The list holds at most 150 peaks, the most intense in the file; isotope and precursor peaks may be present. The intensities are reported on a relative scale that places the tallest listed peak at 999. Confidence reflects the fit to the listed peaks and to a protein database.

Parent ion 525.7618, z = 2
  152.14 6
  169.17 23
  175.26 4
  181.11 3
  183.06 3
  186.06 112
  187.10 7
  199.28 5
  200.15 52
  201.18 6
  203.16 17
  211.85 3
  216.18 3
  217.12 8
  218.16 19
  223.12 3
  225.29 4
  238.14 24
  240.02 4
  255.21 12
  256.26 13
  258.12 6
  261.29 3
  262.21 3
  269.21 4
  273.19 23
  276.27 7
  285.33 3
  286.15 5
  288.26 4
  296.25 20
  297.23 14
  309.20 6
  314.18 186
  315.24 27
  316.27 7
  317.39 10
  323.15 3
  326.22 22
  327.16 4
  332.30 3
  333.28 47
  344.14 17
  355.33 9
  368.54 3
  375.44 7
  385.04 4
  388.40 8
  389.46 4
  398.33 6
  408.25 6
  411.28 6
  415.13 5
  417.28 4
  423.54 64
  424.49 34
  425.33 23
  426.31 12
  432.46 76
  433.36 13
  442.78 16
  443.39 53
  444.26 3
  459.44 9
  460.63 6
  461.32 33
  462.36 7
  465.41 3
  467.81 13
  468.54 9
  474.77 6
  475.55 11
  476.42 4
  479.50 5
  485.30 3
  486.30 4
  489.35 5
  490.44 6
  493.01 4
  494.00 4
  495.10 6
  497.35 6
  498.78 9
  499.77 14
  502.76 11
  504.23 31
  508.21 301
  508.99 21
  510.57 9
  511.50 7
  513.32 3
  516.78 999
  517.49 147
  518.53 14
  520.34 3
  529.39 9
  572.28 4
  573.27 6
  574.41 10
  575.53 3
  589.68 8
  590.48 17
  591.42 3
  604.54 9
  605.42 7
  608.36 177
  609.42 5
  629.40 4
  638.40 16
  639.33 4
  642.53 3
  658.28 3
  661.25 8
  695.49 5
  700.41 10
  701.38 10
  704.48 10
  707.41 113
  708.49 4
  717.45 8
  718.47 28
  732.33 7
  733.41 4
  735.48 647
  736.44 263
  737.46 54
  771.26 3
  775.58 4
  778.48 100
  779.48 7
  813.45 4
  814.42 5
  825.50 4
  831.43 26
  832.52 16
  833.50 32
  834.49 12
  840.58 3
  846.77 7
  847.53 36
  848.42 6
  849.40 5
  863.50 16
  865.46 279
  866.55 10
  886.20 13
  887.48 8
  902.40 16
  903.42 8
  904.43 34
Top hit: GQSAVFQGEK
Probability: 0.99
Mods: none | Molecular formula: C45H71N13O16 | Monoisotopic mass: 1049.5142 Da | Precursor error: -4.9 ppm | Backbone bonds with an ion: 7 of 9 | Order not shown by the fragments: G1-Q2, G8-E9
Annotated peaks:
169.17 b2-NH3
186.06 b2
273.19 b3
326.22 b4-H2O
333.28 y3
461.32 y4
462.36 y4 M+1
516.78 p-H2O 2+
608.36 y5
609.42 y5 M+1
707.41 y6
708.49 y6 M+1
718.47 b7
778.48 y7
779.48 y7 M+1
847.53 y8-H2O
848.42 y8-H2O M+1
865.46 y8
866.55 y8 M+1
904.43 b9

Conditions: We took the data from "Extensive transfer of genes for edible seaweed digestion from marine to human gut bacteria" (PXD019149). The analysed material came from Bacteroides thetaiotaomicron. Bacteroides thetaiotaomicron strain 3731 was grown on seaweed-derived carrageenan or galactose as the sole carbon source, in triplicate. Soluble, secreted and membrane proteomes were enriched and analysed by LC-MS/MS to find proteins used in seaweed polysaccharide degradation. Experimental condition: strain: 3731. Proteins were proteolysed with trypsin. Instrument: LTQ Orbitrap Classic (fragmentation by CID). Fragments were measured at unit resolution, so match them within 0.5 m/z.